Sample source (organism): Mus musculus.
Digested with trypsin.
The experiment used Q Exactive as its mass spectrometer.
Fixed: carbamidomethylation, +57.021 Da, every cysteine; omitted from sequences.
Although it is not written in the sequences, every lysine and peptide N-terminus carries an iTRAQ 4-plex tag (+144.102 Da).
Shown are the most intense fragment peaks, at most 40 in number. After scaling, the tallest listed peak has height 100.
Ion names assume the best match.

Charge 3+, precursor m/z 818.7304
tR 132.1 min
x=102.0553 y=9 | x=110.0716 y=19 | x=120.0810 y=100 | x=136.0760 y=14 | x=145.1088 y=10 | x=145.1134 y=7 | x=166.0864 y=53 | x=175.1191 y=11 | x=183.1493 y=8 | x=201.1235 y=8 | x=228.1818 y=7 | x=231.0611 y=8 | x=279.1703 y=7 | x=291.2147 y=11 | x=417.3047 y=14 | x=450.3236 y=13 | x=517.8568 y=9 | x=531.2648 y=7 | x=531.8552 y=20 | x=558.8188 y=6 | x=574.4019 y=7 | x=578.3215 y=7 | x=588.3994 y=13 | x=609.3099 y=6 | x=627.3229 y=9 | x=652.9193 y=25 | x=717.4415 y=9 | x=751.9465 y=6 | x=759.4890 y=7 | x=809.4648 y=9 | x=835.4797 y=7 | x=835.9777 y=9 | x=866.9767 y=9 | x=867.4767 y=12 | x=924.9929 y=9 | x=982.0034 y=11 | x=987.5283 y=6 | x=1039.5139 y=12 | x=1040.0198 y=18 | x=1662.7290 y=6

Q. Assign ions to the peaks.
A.
  166.0864 y1 +F
  279.1703 y2 +L
  417.3047 b1 +K
  450.3236 b4 2+ +PIK
  531.8552 b5 2+ +Y
  588.3994 b6 2+ +L
  652.9193 b7 2+ +E
  717.4415 b8 2+ +E
  751.9465 b9-H3PO4 2+
  809.4648 b10-H3PO4 2+
  866.9767 b11-H3PO4 2+
  982.0034 b13-H3PO4 2+
  1039.5139 b14-H3PO4 2+
  231.0611 internal-DD
  759.4890 internal-PIKYL
  102.0553 immonium E
  120.0810 immonium F
  136.0760 immonium Y
  145.1088 whole tag
  867.4767 b11-H3PO4 2+ M+1
  1040.0198 b14-H3PO4 2+ M+1

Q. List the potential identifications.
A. KPIKYLEES[Phospho]DDDDDLF
Est. probability: 0.99
Other candidates: none close